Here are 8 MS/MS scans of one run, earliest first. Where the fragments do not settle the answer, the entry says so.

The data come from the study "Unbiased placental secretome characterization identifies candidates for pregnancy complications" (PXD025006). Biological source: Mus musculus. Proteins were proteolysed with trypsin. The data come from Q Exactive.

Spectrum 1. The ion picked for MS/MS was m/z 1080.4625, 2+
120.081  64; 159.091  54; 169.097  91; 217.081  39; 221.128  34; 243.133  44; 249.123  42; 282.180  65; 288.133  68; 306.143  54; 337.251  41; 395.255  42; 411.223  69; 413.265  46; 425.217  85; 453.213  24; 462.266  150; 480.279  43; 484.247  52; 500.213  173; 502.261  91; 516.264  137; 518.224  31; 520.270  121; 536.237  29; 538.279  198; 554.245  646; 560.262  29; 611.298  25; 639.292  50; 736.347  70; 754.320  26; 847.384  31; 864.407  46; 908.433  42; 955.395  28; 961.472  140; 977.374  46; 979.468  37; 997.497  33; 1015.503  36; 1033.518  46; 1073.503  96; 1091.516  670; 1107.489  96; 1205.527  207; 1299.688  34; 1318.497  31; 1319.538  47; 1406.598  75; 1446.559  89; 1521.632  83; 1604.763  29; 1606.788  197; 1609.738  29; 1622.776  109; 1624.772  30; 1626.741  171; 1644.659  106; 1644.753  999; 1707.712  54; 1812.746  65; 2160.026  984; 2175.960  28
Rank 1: FTGFWDSNPEDQPTPAIES and a sodium ion in place of a proton (+21.982 Da), position not fixed by the fragments (highly likely)
Assignments:
120.081  64 immonium F; 159.091  54 immonium W; 169.097  91 ?; 217.081  39 y2-H2O+; 221.128  34 a2+; 243.133  44 ?; 249.123  42 b2+; 282.180  65 ?; 288.133  68 b3-H2O+; 306.143  54 b3+; 337.251  41 ?; 395.255  42 ?; 411.223  69 ?; 413.265  46 ?; 425.217  85 a4+; 453.213  24 b4+; 462.266  150 ?; 480.279  43 ?; 484.247  52 ?; 500.213  173 ?; 502.261  91 ?; 516.264  137 y5+; 518.224  31 ?; 520.270  121 ?; 536.237  29 ?; 538.279  198 ?; 554.245  646 ?; 560.262  29 ?; 611.298  25 a5+; 639.292  50 b5+; 736.347  70 ?; 754.320  26 b6+; 847.384  31 ?; 864.407  46 ?; 908.433  42 ?; 955.395  28 b8+; 961.472  140 ?; 977.374  46 ?; 979.468  37 ?; 997.497  33 ?; 1015.503  36 ?; 1033.518  46 ?; 1073.503  96 ?; 1091.516  670 ?; 1107.489  96 ?; 1205.527  207 y11+; 1299.688  34 ?; 1318.497  31 b11+; 1319.538  47 ?; 1406.598  75 y13+; 1446.559  89 b12+; 1521.632  83 y14+; 1604.763  29 ?; 1606.788  197 ?; 1609.738  29 ?; 1622.776  109 ?; 1624.772  30 ?; 1626.741  171 ?; 1644.659  106 b14+; 1644.753  999 ?; 1707.712  54 y15+; 1812.746  65 b16+; 2160.026  984 ?; 2175.960  28 ?

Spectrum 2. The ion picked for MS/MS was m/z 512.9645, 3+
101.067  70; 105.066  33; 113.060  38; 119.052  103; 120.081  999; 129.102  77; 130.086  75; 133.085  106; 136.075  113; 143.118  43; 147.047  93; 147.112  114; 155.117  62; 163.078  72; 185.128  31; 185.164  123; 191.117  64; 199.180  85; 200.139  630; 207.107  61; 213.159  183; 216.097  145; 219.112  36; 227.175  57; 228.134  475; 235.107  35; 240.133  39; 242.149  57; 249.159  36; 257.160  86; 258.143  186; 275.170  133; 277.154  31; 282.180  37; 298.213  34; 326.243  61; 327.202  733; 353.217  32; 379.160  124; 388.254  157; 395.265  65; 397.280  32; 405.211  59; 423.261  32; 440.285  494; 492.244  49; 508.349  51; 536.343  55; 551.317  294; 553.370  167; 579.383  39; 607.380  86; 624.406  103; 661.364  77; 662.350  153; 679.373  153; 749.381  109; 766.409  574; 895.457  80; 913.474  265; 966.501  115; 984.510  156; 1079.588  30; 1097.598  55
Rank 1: (cam)-GLVLIAFSQYLQK (more likely than not)
Assignments:
101.067  70 ?; 105.066  33 ?; 113.060  38 ?; 119.052  103 ?; 120.081  999 immonium F; 129.102  77 y1-H2O+; 130.086  75 y1-NH3+; 133.085  106 ?; 136.075  113 immonium Y; 143.118  43 ?; 147.047  93 ?; 147.112  114 y1+; 155.117  62 ?; 163.078  72 ?; 185.128  31 internal-IA; 185.164  123 internal-LV-CO; 191.117  64 internal-AF-CO; 199.180  85 internal-LI-CO; 200.139  630 a2+; 207.107  61 ?; 213.159  183 internal-LV; 216.097  145 internal-SQ; 219.112  36 internal-AF; 227.175  57 internal-LI; 228.134  475 b2+; 235.107  35 internal-FS; 240.133  39 ?; 242.149  57 internal-LQ; 249.159  36 internal-YL-CO; 257.160  86 y2-H2O+; 258.143  186 y2-NH3+; 275.170  133 y2+; 277.154  31 internal-YL; 282.180  37 ?; 298.213  34 internal-LIA; 326.243  61 internal-LVL; 327.202  733 b3+; 353.217  32 ?; 379.160  124 internal-SQY; 388.254  157 y3+; 395.265  65 ?; 397.280  32 internal-VLIA; 405.211  59 internal-QYL; 423.261  32 ?; 440.285  494 b4+; 492.244  49 internal-SQYL; 508.349  51 ?; 536.343  55 ?; 551.317  294 y4+; 553.370  167 b5+; 579.383  39 ?; 607.380  86 ?; 624.406  103 b6+; 661.364  77 ?; 662.350  153 y5-NH3+; 679.373  153 y5+; 749.381  109 y6-NH3+; 766.409  574 y6+; 895.457  80 y7-H2O+; 913.474  265 y7+; 966.501  115 y8-H2O+; 984.510  156 y8+; 1079.588  30 y9-H2O+; 1097.598  55 y9+

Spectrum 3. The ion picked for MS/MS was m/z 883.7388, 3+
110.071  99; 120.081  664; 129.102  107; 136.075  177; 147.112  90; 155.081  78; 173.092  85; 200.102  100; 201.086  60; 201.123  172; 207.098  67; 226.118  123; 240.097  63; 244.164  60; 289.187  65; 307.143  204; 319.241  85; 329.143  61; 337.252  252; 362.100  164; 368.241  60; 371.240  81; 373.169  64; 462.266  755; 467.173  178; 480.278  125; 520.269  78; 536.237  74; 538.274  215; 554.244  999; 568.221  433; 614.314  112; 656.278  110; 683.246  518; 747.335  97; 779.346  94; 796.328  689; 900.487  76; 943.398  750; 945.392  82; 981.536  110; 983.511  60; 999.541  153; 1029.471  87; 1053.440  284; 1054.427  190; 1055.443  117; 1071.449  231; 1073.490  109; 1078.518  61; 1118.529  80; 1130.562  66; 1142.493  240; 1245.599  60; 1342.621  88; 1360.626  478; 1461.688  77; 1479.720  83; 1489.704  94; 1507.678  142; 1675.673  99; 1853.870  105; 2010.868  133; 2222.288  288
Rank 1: ATAEQLK(cam)TVMDDFAQFLDTC(cam)C(cam)K (more likely than not)
Assignments:
110.071  99 ?; 120.081  664 immonium F; 129.102  107 y1-H2O+; 136.075  177 ?; 147.112  90 y1+; 155.081  78 b2-H2O+; 173.092  85 b2+; 200.102  100 internal-AQ; 201.086  60 internal-AE; 201.123  172 internal-TV; 207.098  67 ?; 226.118  123 b3-H2O+; 240.097  63 ?; 244.164  60 ?; 289.187  65 ?; 307.143  204 y2+; 319.241  85 ?; 329.143  61 internal-AEQ; 337.252  252 ?; 362.100  164 internal-MDD; 368.241  60 ?; 371.240  81 ?; 373.169  64 b4+; 462.266  755 ?; 467.173  178 y3+; 480.278  125 ?; 520.269  78 ?; 536.237  74 y8++; 538.274  215 ?; 554.244  999 ?; 568.221  433 y4+; 614.314  112 b6+; 656.278  110 ?; 683.246  518 y5+; 747.335  97 ?; 779.346  94 ?; 796.328  689 y6+; 900.487  76 b8+; 943.398  750 y7+; 945.392  82 ?; 981.536  110 b9-H2O+; 983.511  60 ?; 999.541  153 b9+; 1029.471  87 ?; 1053.440  284 y8-H2O+; 1054.427  190 y8-NH3+; 1055.443  117 ?; 1071.449  231 y8+; 1073.490  109 ?; 1078.518  61 ?; 1118.529  80 ?; 1130.562  66 ?; 1142.493  240 y9+; 1245.599  60 b11+; 1342.621  88 b12-H2O+; 1360.626  478 b12+; 1461.688  77 ?; 1479.720  83 ?; 1489.704  94 b13-H2O+; 1507.678  142 ?; 1675.673  99 ?; 1853.870  105 b16+; 2010.868  133 ?; 2222.288  288 ?

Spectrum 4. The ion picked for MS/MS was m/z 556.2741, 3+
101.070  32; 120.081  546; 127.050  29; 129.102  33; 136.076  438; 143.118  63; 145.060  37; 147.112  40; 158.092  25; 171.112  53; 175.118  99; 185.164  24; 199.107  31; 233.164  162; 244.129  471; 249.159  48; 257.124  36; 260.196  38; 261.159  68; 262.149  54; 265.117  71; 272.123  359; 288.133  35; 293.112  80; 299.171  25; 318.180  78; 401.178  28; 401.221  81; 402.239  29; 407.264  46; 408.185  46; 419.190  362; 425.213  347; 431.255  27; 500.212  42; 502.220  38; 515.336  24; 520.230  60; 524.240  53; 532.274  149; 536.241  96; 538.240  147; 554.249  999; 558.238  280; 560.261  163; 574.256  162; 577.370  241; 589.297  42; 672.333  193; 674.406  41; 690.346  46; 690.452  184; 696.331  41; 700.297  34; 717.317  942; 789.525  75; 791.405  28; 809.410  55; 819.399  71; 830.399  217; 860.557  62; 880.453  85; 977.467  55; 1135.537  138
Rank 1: (cam)-DVFLGTFLYEYSR (more likely than not) / D(cam)VFLGTFLYEYSR (less likely)
Assignments under the best match:
101.070  32 ?; 120.081  546 immonium F; 127.050  29 ?; 129.102  33 ?; 136.076  438 immonium Y; 143.118  63 internal-LG-CO; 145.060  37 a1+; 147.112  40 ?; 158.092  25 y1-NH3+; 171.112  53 internal-LG; 175.118  99 y1+; 185.164  24 ?; 199.107  31 ?; 233.164  162 internal-FL-CO; 244.129  471 a2+; 249.159  48 ?; 257.124  36 ?; 260.196  38 ?; 261.159  68 internal-FL; 262.149  54 y2+; 265.117  71 internal-YE-CO; 272.123  359 b2+; 288.133  35 ?; 293.112  80 internal-YE; 299.171  25 ?; 318.180  78 internal-FLG; 401.178  28 b3-H2O+; 401.221  81 ?; 402.239  29 ?; 407.264  46 ?; 408.185  46 y3-NH3+; 419.190  362 b3+; 425.213  347 y3+; 431.255  27 ?; 500.212  42 ?; 502.220  38 ?; 515.336  24 ?; 520.230  60 ?; 524.240  53 ?; 532.274  149 b4+; 536.241  96 y4-H2O+; 538.240  147 ?; 554.249  999 y4+; 558.238  280 ?; 560.261  163 ?; 574.256  162 ?; 577.370  241 ?; 589.297  42 b5+; 672.333  193 b6-H2O+; 674.406  41 ?; 690.346  46 b6+; 690.452  184 ?; 696.331  41 ?; 700.297  34 y5-NH3+; 717.317  942 y5+; 789.525  75 ?; 791.405  28 ?; 809.410  55 ?; 819.399  71 b7-H2O+; 830.399  217 y6+; 860.557  62 ?; 880.453  85 ?; 977.467  55 y7+; 1135.537  138 y9+

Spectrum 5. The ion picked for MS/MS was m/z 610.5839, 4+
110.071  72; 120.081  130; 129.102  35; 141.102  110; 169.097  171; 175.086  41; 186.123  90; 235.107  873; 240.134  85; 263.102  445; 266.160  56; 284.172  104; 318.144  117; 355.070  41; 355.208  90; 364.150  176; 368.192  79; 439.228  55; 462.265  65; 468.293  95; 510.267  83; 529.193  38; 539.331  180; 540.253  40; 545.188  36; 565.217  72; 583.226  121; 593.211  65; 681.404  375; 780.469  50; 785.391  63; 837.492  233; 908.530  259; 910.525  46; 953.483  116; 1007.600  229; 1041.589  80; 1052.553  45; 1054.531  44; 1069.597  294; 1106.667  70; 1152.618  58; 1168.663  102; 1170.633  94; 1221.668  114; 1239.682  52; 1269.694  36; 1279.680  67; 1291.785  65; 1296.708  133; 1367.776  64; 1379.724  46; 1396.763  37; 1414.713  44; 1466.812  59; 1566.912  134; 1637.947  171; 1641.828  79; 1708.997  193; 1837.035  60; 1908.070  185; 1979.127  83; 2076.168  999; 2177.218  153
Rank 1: DFTPAAQAAFQK(cam)VVAGVAAALAHK (highly likely)
Elemental formula: C111H175N31O31
Monoisotopic mass: 2438.3070 Da
Order not shown by the fragments: D1-F2, F10-Q11, H23-K24
Assignments:
110.071  72 immonium H; 120.081  130 immonium F; 129.102  35 y1-H2O+; 141.102  110 internal-PA-CO; 169.097  171 internal-PA; 175.086  41 ?; 186.123  90 ?; 235.107  873 a2+; 240.134  85 internal-PAA; 263.102  445 b2+; 266.160  56 y2-H2O+; 284.172  104 y2+; 318.144  117 ?; 355.070  41 ?; 355.208  90 y3+; 364.150  176 b3+; 368.192  79 internal-PAAQ; 439.228  55 internal-PAAQA; 462.265  65 ?; 468.293  95 y4+; 510.267  83 internal-PAAQAA; 529.193  38 ?; 539.331  180 y5+; 540.253  40 ?; 545.188  36 ?; 565.217  72 ?; 583.226  121 ?; 593.211  65 ?; 681.404  375 y7+; 780.469  50 y8+; 785.391  63 ?; 837.492  233 y9+; 908.530  259 y10+; 910.525  46 ?; 953.483  116 ?; 1007.600  229 y11+; 1041.589  80 ?; 1052.553  45 ?; 1054.531  44 ?; 1069.597  294 ?; 1106.667  70 y12+; 1152.618  58 ?; 1168.663  102 ?; 1170.633  94 ?; 1221.668  114 ?; 1239.682  52 ?; 1269.694  36 ?; 1279.680  67 ?; 1291.785  65 y13+; 1296.708  133 ?; 1367.776  64 ?; 1379.724  46 ?; 1396.763  37 ?; 1414.713  44 b13-H2O+; 1466.812  59 ?; 1566.912  134 y15+; 1637.947  171 y16+; 1641.828  79 b16-H2O+; 1708.997  193 y17+; 1837.035  60 y18+; 1908.070  185 y19+; 1979.127  83 y20+; 2076.168  999 y21+; 2177.218  153 y22+

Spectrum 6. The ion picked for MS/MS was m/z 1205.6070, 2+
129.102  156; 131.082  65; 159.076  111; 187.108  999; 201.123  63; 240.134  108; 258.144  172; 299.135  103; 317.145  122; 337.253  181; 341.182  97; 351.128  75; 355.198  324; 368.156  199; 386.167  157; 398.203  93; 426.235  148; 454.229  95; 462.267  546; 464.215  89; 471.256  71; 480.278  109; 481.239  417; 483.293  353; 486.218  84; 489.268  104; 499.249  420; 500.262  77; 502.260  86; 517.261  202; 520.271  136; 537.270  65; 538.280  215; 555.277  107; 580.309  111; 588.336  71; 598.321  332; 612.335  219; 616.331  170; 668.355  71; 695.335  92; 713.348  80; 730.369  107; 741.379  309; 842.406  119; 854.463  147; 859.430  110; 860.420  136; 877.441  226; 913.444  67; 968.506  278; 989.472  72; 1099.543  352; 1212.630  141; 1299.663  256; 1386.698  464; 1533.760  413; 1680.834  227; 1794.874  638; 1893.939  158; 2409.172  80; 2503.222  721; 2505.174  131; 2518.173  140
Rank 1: SAGTSLVNFFSSLMNLEEKPAPA (almost certain)
Elemental formula: C107H168N26O35S
Monoisotopic mass: 2409.1886 Da
Order not shown by the fragments: S1-A2, G3-T4, S5-L6, P22-A23
Assignments:
129.102  156 ?; 131.082  65 a2+; 159.076  111 b2+; 187.108  999 y2+; 201.123  63 internal-SL; 240.134  108 y3-H2O+; 258.144  172 y3+; 299.135  103 b4-H2O+; 317.145  122 b4+; 337.253  181 ?; 341.182  97 ?; 351.128  75 ?; 355.198  324 y4+; 368.156  199 ?; 386.167  157 b5-H2O+; 398.203  93 ?; 426.235  148 internal-EKPA; 454.229  95 ?; 462.267  546 ?; 464.215  89 ?; 471.256  71 ?; 480.278  109 ?; 481.239  417 ?; 483.293  353 y5+; 486.218  84 internal-NLEE; 489.268  104 a6+; 499.249  420 b6-H2O+; 500.262  77 ?; 502.260  86 ?; 517.261  202 b6+; 520.271  136 ?; 537.270  65 ?; 538.280  215 ?; 555.277  107 ?; 580.309  111 ?; 588.336  71 a7+; 598.321  332 b7-H2O+; 612.335  219 y6+; 616.331  170 b7+; 668.355  71 ?; 695.335  92 ?; 713.348  80 b8-NH3+; 730.369  107 b8+; 741.379  309 y7+; 842.406  119 ?; 854.463  147 y8+; 859.430  110 b9-H2O+; 860.420  136 b9-NH3+; 877.441  226 b9+; 913.444  67 ?; 968.506  278 y9+; 989.472  72 ?; 1099.543  352 y10+; 1212.630  141 y11+; 1299.663  256 y12+; 1386.698  464 y13+; 1533.760  413 y14+; 1680.834  227 y15+; 1794.874  638 y16+; 1893.939  158 y17+; 2409.172  80 ?; 2503.222  721 ?; 2505.174  131 ?; 2518.173  140 ?

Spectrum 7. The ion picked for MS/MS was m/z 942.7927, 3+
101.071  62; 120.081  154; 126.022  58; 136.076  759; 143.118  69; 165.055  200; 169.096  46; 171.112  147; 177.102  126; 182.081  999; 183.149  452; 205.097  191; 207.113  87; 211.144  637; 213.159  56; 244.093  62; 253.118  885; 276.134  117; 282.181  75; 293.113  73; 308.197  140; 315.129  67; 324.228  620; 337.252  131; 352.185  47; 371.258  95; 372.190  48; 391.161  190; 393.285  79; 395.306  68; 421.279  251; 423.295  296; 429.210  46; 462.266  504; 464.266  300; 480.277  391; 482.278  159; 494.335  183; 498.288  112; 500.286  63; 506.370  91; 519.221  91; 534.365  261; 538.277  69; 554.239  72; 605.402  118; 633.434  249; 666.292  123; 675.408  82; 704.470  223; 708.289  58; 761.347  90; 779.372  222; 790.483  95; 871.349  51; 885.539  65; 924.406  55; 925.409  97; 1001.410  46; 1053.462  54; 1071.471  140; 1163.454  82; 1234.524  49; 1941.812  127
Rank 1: GFADQFLYEYSSNYGQAPLPLLVAY (almost certain)
Elemental formula: C135H188N28O39
Monoisotopic mass: 2825.3588 Da
Order not shown by the fragments: G1-F2, Y8-E9, S11-A17, P18-L19, P20-L22
Assignments:
101.071  62 immonium Q; 120.081  154 immonium F; 126.022  58 ?; 136.076  759 immonium Y; 143.118  69 ?; 165.055  200 ?; 169.096  46 ?; 171.112  147 ?; 177.102  126 a2+; 182.081  999 y1+; 183.149  452 ?; 205.097  191 b2+; 207.113  87 ?; 211.144  637 ?; 213.159  56 ?; 244.093  62 ?; 253.118  885 y2+; 276.134  117 b3+; 282.181  75 internal-APL; 293.113  73 ?; 308.197  140 internal-PLP; 315.129  67 internal-ADQ; 324.228  620 internal-LPL; 337.252  131 ?; 352.185  47 y3+; 371.258  95 ?; 372.190  48 ?; 391.161  190 b4+; 393.285  79 ?; 395.306  68 ?; 421.279  251 internal-PLPL; 423.295  296 internal-PLLV; 429.210  46 ?; 462.266  504 ?; 464.266  300 ?; 480.277  391 ?; 482.278  159 ?; 494.335  183 internal-PLLVA; 498.288  112 ?; 500.286  63 ?; 506.370  91 ?; 519.221  91 b5+; 534.365  261 internal-PLPLL; 538.277  69 ?; 554.239  72 ?; 605.402  118 ?; 633.434  249 internal-PLPLLV; 666.292  123 b6+; 675.408  82 y6+; 704.470  223 ?; 708.289  58 ?; 761.347  90 b7-H2O+; 779.372  222 b7+; 790.483  95 ?; 871.349  51 ?; 885.539  65 y8+; 924.406  55 ?; 925.409  97 b8-NH3+; 1001.410  46 ?; 1053.462  54 b9-H2O+; 1071.471  140 b9+; 1163.454  82 ?; 1234.524  49 b10+; 1941.812  127 b17+

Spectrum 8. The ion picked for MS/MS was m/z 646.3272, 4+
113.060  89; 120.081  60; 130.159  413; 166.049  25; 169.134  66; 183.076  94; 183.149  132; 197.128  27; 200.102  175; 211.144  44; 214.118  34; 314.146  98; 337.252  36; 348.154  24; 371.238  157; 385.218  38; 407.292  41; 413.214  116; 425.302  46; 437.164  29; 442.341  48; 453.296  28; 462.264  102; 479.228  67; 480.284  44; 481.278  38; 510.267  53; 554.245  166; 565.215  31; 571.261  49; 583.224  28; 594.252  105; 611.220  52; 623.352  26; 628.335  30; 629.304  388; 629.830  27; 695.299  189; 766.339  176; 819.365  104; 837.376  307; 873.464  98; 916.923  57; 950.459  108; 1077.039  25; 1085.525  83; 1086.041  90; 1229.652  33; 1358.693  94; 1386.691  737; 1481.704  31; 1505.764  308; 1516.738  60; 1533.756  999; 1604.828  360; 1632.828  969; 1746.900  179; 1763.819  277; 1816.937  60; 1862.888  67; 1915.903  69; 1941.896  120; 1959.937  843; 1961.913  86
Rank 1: AQNVPLPVSTLVEFVIAATDC(cam)TAK with a calcium ion in place of two protons (+37.947 Da) (unlocalised) (highly likely)
Assignments:
113.060  89 ?; 120.081  60 immonium F; 130.159  413 ?; 166.049  25 ?; 169.134  66 internal-VP-CO; 183.076  94 b2-NH3+; 183.149  132 internal-PL-CO; 197.128  27 internal-VP; 200.102  175 b2+; 211.144  44 internal-PL; 214.118  34 internal-NV; 314.146  98 b3+; 337.252  36 ?; 348.154  24 y6++; 371.238  157 ?; 385.218  38 a4+; 407.292  41 ?; 413.214  116 b4+; 425.302  46 ?; 437.164  29 ?; 442.341  48 ?; 453.296  28 ?; 462.264  102 ?; 479.228  67 y4+; 480.284  44 ?; 481.278  38 ?; 510.267  53 b5+; 554.245  166 ?; 565.215  31 ?; 571.261  49 ?; 583.224  28 ?; 594.252  105 y5+; 611.220  52 ?; 623.352  26 b6+; 628.335  30 ?; 629.304  388 ?; 629.830  27 ?; 695.299  189 y6+; 766.339  176 y7+; 819.365  104 y8-H2O+; 837.376  307 y8+; 873.464  98 ?; 916.923  57 ?; 950.459  108 y9+; 1077.039  25 y20-NH3++; 1085.525  83 ?; 1086.041  90 ?; 1229.652  33 ?; 1358.693  94 a13+; 1386.691  737 b13+; 1481.704  31 ?; 1505.764  308 a14+; 1516.738  60 b14-NH3+; 1533.756  999 b14+; 1604.828  360 a15+; 1632.828  969 b15+; 1746.900  179 ?; 1763.819  277 y16+; 1816.937  60 b17+; 1862.888  67 y17+; 1915.903  69 ?; 1941.896  120 ?; 1959.937  843 y18+; 1961.913  86 ?